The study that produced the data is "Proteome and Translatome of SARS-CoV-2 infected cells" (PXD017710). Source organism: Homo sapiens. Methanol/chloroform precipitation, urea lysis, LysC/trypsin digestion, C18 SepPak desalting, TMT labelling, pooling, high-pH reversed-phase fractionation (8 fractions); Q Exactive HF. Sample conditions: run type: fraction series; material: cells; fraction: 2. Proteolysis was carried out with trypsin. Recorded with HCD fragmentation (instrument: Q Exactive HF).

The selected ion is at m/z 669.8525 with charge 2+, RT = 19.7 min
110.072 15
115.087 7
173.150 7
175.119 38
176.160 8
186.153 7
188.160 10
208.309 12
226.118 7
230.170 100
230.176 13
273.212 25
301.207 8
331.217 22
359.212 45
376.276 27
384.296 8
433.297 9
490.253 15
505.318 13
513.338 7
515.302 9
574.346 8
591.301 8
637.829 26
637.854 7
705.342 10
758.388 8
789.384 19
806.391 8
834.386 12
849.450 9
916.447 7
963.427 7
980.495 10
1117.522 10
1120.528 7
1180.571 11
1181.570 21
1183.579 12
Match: [+229.1629]-EMTNEEK[+229.1629] - high, 99%
Mass error: +0.1 ppm; Share of listed intensity explained: 47%; Measured neutral mass: 1337.690 Da; Order taken from the database: none
Labelled peaks: 230.170 tag ion, 359.212 b1, 376.276 y1, 331.217 a1, 490.253 b2, 505.318 y2, 834.386 b5, 705.342 b4, 980.495 y6, 849.450 y5, 806.391 a5, 591.301 b3, 963.427 b6